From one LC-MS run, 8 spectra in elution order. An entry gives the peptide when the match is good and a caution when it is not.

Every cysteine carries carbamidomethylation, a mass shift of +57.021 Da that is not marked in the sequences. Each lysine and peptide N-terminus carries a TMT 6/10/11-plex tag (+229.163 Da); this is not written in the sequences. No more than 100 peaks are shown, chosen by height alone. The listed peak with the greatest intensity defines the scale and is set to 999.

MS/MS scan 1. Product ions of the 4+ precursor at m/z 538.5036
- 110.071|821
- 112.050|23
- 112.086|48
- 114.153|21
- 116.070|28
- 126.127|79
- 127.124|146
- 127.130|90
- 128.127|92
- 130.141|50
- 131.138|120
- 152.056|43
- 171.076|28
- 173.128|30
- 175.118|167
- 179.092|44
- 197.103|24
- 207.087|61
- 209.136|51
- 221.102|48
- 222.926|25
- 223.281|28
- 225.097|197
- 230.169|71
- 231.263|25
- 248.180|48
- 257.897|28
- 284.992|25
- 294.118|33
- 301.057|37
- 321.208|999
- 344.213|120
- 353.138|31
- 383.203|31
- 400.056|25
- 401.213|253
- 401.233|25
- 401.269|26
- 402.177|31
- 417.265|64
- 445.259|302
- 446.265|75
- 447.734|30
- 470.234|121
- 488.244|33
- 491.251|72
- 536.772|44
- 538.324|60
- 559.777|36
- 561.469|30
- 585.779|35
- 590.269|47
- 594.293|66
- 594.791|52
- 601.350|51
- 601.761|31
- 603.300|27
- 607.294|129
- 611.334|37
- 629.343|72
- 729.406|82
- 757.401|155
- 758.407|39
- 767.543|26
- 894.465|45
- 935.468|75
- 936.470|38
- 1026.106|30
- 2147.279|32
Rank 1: NTPSQHSHSIQHS(ph)PER 99%
PTMs: phosphorylation on S13 | Monoisotopic mass: 2149.9857 Da | Precursor error: -0.2 ppm | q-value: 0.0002 | Protein: Bcl-2-associated transcription factor 1 (BCLAF1, Q9NYF8)
Marked peaks: imm H at 110.071; imm R-NH3 at 112.086; reporter at 126.127; reporter at 127.124; reporter at 127.130; reporter at 128.127; reporter at 130.141; reporter at 131.138; y1 at 175.118; internal HS-CO at 197.103; internal HS-H2O at 207.087; internal HS at 225.097; intact tag at 230.169; b1 at 344.213; y5^2 at 353.138; y3-H2O at 383.203; y3 at 401.213; a2 at 417.265; b2 at 445.259; b2+i at 446.265; b6^2 at 447.734; y4-H3PO4 at 470.234; b7^2 at 491.251; y9-H3PO4^2 at 536.772; b8^2 at 559.777; b9-H2O^2 at 594.293; b9-H2O^2+i at 594.791; a4 at 601.350; b9^2 at 603.300; y5-H3PO4 at 607.294; b4-H2O at 611.334; b4 at 629.343; a5 at 729.406; b5 at 757.401; b5+i at 758.407; b6 at 894.465; y8-H3PO4 at 935.468; y8-H3PO4+i at 936.470

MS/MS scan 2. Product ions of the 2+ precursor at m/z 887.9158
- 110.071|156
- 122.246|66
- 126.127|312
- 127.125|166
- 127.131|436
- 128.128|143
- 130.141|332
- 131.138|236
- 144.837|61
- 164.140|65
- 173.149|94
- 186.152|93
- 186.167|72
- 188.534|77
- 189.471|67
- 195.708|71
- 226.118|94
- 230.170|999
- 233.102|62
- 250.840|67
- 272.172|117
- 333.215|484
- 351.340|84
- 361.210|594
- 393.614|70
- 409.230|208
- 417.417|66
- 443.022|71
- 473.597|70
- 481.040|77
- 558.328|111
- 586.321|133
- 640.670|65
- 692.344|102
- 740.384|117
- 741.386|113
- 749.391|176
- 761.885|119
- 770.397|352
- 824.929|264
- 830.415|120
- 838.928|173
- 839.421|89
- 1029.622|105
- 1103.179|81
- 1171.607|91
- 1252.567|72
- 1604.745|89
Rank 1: MPQPSSGRES(ph)PRH 70% / MPQPS(ph)SGRESPRH 10% / MPQPSS(ph)GRESPRH 10%
The doubt is over which residue is modified.
Protein: NADH dehydrogenase [ubiquinone] flavoprotein 3, mitochondrial (NDUFV3, P56181)
Marked peaks (best match): imm H at 110.071; reporter at 126.127; reporter at 127.125; reporter at 127.131; reporter at 128.128; reporter at 130.141; reporter at 131.138; intact tag at 230.170; a1 at 333.215; b1 at 361.210; y3 at 409.230; a3 at 558.328; b3 at 586.321; b5 at 770.397; precursor-H3PO4^2 at 838.928

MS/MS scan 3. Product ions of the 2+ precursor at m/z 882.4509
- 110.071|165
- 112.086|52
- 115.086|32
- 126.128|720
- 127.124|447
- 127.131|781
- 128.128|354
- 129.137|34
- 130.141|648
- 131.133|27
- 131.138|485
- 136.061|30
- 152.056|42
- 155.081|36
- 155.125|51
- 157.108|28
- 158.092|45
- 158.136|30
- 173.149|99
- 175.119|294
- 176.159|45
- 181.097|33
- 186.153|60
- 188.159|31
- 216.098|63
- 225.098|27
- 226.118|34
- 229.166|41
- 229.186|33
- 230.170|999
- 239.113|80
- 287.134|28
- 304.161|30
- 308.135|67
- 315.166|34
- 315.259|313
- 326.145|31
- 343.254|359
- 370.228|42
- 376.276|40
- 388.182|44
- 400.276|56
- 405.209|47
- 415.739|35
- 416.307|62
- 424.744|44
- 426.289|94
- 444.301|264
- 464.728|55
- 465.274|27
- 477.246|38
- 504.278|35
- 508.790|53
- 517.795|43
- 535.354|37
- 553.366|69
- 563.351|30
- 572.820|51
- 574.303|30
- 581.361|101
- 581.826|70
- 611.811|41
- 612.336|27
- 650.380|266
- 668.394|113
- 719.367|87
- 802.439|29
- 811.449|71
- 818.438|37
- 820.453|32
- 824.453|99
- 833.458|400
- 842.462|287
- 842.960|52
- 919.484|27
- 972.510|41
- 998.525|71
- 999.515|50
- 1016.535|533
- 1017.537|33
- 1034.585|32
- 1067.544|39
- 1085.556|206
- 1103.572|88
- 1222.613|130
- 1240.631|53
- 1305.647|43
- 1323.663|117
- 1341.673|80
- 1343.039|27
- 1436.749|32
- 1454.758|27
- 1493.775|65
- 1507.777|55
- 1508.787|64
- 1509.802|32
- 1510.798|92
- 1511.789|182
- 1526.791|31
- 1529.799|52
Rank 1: ITHS(ph)PTVSQVTER 99%
PTMs: phosphorylation on S4 | Monoisotopic mass: 1762.8818 Da | Precursor error: +3.1 ppm | Protein: Ankyrin-1 (ANK1, P16157)
Marked peaks: imm H at 110.071; imm R-NH3 at 112.086; reporter at 126.128; reporter at 127.124; reporter at 127.131; reporter at 128.128; reporter at 129.137; reporter at 130.141; reporter at 131.133; reporter at 131.138; y1-H2O at 157.108; y1-NH3 at 158.092; y1 at 175.119; internal SQ at 216.098; intact tag at 230.170; internal TH at 239.113; y2-NH3 at 287.134; y2 at 304.161; internal VSQ at 315.166; a1 at 315.259; b1 at 343.254; y3-NH3 at 388.182; y3 at 405.209; a2 at 416.307; b6-H3PO4^2 at 424.744; b2-H2O at 426.289; b2 at 444.301; b6-H2O^2 at 464.728; y4 at 504.278; b8-H3PO4^2 at 517.795; a3 at 553.366; b3-H2O at 563.351; b3 at 581.361; b9-H3PO4^2 at 581.826; y11-H3PO4^2 at 611.811; internal PTVSQV at 612.336; b4-H3PO4 at 650.380; y6 at 719.367; y7 at 818.438; precursor-H3PO4^2 at 833.458; y8 at 919.484; y9-H2O at 998.525; y9-NH3 at 999.515; y9 at 1016.535; y9+i at 1017.537; b8-H3PO4 at 1034.585; y10-H3PO4 at 1085.556; y11-H3PO4 at 1222.613; y12-H3PO4 at 1323.663; b10-H2O at 1341.673

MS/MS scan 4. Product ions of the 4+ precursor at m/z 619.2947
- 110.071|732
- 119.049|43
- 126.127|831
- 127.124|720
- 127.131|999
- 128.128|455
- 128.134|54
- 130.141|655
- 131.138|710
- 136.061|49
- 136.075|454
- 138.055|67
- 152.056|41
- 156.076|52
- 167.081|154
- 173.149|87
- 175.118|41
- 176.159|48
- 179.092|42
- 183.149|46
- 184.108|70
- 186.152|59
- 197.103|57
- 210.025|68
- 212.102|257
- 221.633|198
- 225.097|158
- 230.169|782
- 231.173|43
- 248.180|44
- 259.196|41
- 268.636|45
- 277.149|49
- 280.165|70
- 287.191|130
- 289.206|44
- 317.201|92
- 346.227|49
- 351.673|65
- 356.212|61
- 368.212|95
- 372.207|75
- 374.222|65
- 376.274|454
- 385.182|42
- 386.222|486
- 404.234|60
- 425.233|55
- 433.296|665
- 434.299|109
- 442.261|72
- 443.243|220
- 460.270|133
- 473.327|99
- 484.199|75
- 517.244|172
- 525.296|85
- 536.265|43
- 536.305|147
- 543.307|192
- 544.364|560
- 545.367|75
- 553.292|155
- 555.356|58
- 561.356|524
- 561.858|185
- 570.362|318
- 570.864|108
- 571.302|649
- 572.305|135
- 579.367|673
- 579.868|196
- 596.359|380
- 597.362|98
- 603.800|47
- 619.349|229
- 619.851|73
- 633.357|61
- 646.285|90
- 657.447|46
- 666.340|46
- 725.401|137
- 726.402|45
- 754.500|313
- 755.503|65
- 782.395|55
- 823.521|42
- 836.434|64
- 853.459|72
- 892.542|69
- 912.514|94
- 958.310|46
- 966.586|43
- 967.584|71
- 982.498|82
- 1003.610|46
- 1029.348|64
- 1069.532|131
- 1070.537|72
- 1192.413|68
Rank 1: GSS(ph)QPNLSTSHSEQEYGK 95%
PTMs: phosphorylation on S3 | Monoisotopic mass: 2473.1528 Da | Precursor error: -1.3 ppm | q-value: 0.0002 | Protein: Epsin-2 (EPN2, O95208)
Marked peaks: imm H at 110.071; reporter at 126.127; reporter at 127.124; reporter at 127.131; reporter at 128.128; reporter at 128.134; reporter at 130.141; reporter at 131.138; imm Y at 136.075; intact tag at 230.169; intact tag+i at 231.173; a1 at 259.196; b1 at 287.191; a2 at 346.227; b2-H2O at 356.212; b2 at 374.222; y1 at 376.274; y2 at 433.296; y2+i at 434.299; b3-H3PO4 at 443.243; b4-H3PO4 at 571.302; b4-H3PO4+i at 572.305; y3 at 596.359; y3+i at 597.362; y8^2 at 603.800; y4 at 725.401; y4+i at 726.402; b6-H3PO4 at 782.395; y5-NH3 at 836.434; y5 at 853.459; y6 at 982.498; y7 at 1069.532; y7+i at 1070.537

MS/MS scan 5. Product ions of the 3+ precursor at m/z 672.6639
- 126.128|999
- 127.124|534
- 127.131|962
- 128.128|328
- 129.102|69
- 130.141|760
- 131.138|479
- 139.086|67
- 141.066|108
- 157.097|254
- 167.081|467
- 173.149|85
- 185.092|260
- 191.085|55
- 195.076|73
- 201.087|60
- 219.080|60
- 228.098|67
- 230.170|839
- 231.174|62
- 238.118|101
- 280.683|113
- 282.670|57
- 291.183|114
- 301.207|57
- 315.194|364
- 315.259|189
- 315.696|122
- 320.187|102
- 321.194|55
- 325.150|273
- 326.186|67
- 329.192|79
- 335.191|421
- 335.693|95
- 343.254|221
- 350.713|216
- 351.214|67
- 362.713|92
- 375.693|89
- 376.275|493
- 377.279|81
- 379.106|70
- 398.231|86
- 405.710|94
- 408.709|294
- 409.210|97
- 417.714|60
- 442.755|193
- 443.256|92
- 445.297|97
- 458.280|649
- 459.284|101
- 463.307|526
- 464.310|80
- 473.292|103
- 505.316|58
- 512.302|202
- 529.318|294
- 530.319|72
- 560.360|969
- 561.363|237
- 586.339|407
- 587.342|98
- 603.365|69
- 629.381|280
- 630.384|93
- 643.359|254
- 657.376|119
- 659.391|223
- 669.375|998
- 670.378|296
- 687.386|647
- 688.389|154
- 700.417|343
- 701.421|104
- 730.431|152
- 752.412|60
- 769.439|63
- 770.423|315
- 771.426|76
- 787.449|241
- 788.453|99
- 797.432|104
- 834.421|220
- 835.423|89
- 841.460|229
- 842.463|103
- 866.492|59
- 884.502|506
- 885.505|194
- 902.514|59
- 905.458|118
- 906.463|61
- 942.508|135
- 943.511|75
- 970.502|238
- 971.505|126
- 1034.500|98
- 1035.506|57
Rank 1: IDAGTM(ox)AEPSAS(ph)PSK 99%
PTMs: oxidation on M6 and phosphorylation on S12 | Monoisotopic mass: 2014.9688 Da | Precursor error: +0.5 ppm | Protein: Uncharacterized protein C9orf40 (C9orf40, Q8IXQ3)
Marked peaks: reporter at 126.128; reporter at 127.124; reporter at 127.131; reporter at 128.128; reporter at 130.141; reporter at 131.138; internal PS-CO at 157.097; internal PS-H2O at 167.081; internal PS at 185.092; internal M(ox)A-CO at 191.085; internal AE at 201.087; internal M(ox)A at 219.080; intact tag at 230.170; intact tag+i at 231.174; y3^2 at 280.683; y4-H3PO4^2 at 315.194; a1 at 315.259; y4-H3PO4^2+i at 315.696; b1 at 343.254; y5-H3PO4^2 at 350.713; y5-H3PO4^2+i at 351.214; y1 at 376.275; y1+i at 377.279; y7-H3PO4^2 at 442.755; y7-H3PO4^2+i at 443.256; y2-H2O at 445.297; b2 at 458.280; b2+i at 459.284; y2 at 463.307; y2+i at 464.310; b3 at 529.318; b3+i at 530.319; y3 at 560.360; y3+i at 561.363; b4 at 586.339; b4+i at 587.342; y4-H3PO4 at 629.381; y4-H3PO4+i at 630.384; a5 at 659.391; b5-H2O at 669.375; b5-H2O+i at 670.378; b5 at 687.386; b5+i at 688.389; y5-H3PO4 at 700.417; y5-H3PO4+i at 701.421; b6-CH4SO at 770.423; b6-CH4SO+i at 771.426; y6-H3PO4 at 787.449; y6-H3PO4+i at 788.453; b6 at 834.421; b6+i at 835.423; b7-CH4SO at 841.460; b7-CH4SO+i at 842.463; y7-H3PO4 at 884.502; y7-H3PO4+i at 885.505; b7 at 905.458; b7+i at 906.463; b8-CH4SO at 970.502; b8-CH4SO+i at 971.505; b8 at 1034.500; b8+i at 1035.506

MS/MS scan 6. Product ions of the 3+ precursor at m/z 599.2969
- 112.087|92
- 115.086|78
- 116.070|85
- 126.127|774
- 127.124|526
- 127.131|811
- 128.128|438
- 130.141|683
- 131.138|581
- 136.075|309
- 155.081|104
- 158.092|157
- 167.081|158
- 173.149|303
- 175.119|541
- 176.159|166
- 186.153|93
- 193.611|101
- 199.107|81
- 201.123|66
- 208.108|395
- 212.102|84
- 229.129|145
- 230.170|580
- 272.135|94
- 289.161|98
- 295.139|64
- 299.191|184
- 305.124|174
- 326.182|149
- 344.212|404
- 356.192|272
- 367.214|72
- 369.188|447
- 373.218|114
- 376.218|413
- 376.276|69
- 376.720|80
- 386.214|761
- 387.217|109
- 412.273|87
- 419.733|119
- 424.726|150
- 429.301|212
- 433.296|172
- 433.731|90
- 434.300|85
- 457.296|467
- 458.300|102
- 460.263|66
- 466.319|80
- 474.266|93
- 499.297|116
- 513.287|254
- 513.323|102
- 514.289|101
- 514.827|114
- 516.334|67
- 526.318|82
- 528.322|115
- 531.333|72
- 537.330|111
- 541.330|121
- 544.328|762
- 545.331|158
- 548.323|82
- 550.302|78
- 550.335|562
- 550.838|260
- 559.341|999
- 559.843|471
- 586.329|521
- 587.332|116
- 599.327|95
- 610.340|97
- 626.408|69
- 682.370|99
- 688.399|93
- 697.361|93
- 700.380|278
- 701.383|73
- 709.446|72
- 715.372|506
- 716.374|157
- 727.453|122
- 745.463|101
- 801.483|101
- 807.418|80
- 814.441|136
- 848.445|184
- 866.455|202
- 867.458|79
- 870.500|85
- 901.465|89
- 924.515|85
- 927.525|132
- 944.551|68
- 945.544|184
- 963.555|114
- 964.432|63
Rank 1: NISSS(ph)PSVESLPGGR 95%
PTMs: phosphorylation on S5 | Monoisotopic mass: 1794.8716 Da | Precursor error: -1.5 ppm | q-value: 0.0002 | Protein: TBC1 domain family member 5 (TBC1D5, Q92609)
Marked peaks: imm R-NH3 at 112.087; reporter at 126.127; reporter at 127.124; reporter at 127.131; reporter at 128.128; reporter at 130.141; reporter at 131.138; y1-NH3 at 158.092; y1 at 175.119; y4^2 at 193.611; internal PGG at 212.102; intact tag at 230.170; y3-NH3 at 272.135; y3 at 289.161; b1 at 344.212; y4-NH3 at 369.188; y4 at 386.214; y4+i at 387.217; a2 at 429.301; b2 at 457.296; b2+i at 458.300; y5 at 499.297; a3 at 516.334; b3-H2O at 526.318; b3 at 544.328; b3+i at 545.331; y6 at 586.329; y6+i at 587.332; y7-H2O at 697.361; b5-H3PO4 at 700.380; b5-H3PO4+i at 701.383; y7 at 715.372; y7+i at 716.374; y8 at 814.441; y9 at 901.465; b7-H2O at 964.432

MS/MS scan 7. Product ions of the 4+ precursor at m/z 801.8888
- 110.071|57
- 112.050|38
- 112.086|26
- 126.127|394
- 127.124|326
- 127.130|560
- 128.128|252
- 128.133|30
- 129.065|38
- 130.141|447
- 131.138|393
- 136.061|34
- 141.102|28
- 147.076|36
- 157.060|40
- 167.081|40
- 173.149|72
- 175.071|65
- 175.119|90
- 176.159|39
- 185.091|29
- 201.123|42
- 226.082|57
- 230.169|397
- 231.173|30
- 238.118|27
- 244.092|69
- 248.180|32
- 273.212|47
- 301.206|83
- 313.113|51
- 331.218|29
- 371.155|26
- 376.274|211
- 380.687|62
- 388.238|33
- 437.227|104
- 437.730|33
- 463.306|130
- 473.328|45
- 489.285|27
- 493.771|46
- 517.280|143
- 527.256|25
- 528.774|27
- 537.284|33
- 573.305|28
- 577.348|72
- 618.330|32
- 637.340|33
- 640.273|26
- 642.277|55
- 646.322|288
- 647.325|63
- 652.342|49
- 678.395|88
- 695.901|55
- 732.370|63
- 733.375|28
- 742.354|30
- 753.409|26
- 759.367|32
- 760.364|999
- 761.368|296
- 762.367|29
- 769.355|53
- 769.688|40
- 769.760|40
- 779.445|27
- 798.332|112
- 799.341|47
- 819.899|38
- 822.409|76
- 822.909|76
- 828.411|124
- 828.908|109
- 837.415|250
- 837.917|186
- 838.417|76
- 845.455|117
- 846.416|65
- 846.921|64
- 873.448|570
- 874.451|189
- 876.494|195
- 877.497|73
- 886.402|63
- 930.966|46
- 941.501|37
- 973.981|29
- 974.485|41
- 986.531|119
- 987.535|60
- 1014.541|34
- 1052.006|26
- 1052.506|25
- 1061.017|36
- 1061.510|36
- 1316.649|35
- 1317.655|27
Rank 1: ASEENLLSSSSVPSADRDSS(ph)PTTNSK 75% / ASEENLLSSSSVPSADRDS(ph)SPTTNSK 20%
The doubt is over which residue is modified.
Protein: Eukaryotic translation initiation factor 4E transporter (EIF4ENIF1, Q9NRA8)
Marked peaks (best match): imm R-NH3 at 112.086; reporter at 126.127; reporter at 127.124; reporter at 127.130; reporter at 128.128; reporter at 128.133; reporter at 130.141; reporter at 131.138; internal SS-CO at 147.076; internal SS-H2O at 157.060; internal PS-H2O at 167.081; internal SS at 175.071; internal PS at 185.091; internal LS at 201.123; internal EN-H2O at 226.082; intact tag at 230.169; intact tag+i at 231.173; internal EN at 244.092; a1 at 273.212; b1 at 301.206; internal PSAD at 371.155; y1 at 376.274; b2 at 388.238; y2 at 463.306; a3 at 489.285; b3 at 517.280; internal PSADR at 527.256; y3 at 577.348; a4 at 618.330; b4 at 646.322; b4+i at 647.325; y10-H3PO4^2 at 652.342; y4 at 678.395; a5 at 732.370; a5+i at 733.375; b5-H2O at 742.354; b5 at 760.364; b5+i at 761.368; b5+2i at 762.367; y5 at 779.445; y14-H3PO4^2 at 837.415; y14-H3PO4^2+i at 837.917; y14-H3PO4^2+2i at 838.417; a6 at 845.455; b6 at 873.448; b6+i at 874.451; y6 at 876.494; y6+i at 877.497; y14^2 at 886.402; y17-H3PO4^2 at 973.981; y17-H3PO4^2+i at 974.485; b7 at 986.531; b7+i at 987.535; y19-H3PO4^2 at 1061.017; y19-H3PO4^2+i at 1061.510; b11-H2O at 1316.649; b11-H2O+i at 1317.655

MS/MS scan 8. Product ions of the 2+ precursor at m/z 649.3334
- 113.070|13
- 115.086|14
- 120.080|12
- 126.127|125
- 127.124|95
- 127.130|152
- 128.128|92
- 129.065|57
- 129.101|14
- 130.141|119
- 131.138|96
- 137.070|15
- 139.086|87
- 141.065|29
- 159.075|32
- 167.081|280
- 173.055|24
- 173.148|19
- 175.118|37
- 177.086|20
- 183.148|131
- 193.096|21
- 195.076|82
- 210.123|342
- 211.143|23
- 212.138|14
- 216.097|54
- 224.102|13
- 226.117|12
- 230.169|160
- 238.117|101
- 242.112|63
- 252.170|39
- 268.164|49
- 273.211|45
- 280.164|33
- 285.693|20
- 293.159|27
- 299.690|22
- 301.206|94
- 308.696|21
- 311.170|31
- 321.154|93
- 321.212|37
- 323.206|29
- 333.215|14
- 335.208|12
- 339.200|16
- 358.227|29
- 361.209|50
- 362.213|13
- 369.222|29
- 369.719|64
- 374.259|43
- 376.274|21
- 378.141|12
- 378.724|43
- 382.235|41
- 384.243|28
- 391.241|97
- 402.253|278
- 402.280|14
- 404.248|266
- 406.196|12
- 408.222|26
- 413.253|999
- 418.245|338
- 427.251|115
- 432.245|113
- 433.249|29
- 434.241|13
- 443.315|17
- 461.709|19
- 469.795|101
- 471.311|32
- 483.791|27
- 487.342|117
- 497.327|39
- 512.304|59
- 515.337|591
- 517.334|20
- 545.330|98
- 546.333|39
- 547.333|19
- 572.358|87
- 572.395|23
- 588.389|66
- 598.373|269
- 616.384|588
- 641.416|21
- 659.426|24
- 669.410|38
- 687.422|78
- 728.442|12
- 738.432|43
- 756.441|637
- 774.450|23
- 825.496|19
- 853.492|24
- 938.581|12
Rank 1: ATLTAS(ph)PLGAS 99%
PTMs: phosphorylation on S6 | Monoisotopic mass: 1296.6529 Da | Precursor error: -0.5 ppm | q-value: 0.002 | Protein: Chromatin assembly factor 1 subunit A (CHAF1A, Q13111)
Marked peaks: reporter at 126.127; reporter at 127.124; reporter at 127.130; reporter at 128.128; reporter at 130.141; reporter at 131.138; y2-H2O at 159.075; y2 at 177.086; y3-H2O at 216.097; intact tag at 230.169; internal PLG at 268.164; a1 at 273.211; b1 at 301.206; internal PLGA at 339.200; a2 at 374.259; internal S(ph)PL at 378.141; b2-H2O at 384.243; b2 at 402.253; a3 at 487.342; b3-H2O at 497.327; b3 at 515.337; a4 at 588.389; b4-H2O at 598.373; b4 at 616.384; a5 at 659.426; b5-H2O at 669.410; b5 at 687.422; b6-H3PO4 at 756.441; b7-H3PO4 at 853.492

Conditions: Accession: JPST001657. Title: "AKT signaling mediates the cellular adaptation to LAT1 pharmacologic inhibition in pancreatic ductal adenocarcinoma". Organism(s): Homo sapiens. The study asks how pancreatic cancer cells adapt to pharmacologic inhibition of the amino acid transporter LAT1. MIA PaCa-2 cells were treated with the LAT1 inhibitor JPH203, and a second experiment combined it with the AKT inhibitor MK-2206. Each experiment is one TMT-multiplexed set: the phosphoproteomics set was enriched by IMAC and run as several fractions, and the combination set was run as two runs. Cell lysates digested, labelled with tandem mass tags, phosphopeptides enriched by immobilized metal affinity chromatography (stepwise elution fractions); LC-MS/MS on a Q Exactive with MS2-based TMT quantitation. The protease here was trypsin. Acquisition was done on Q Exactive.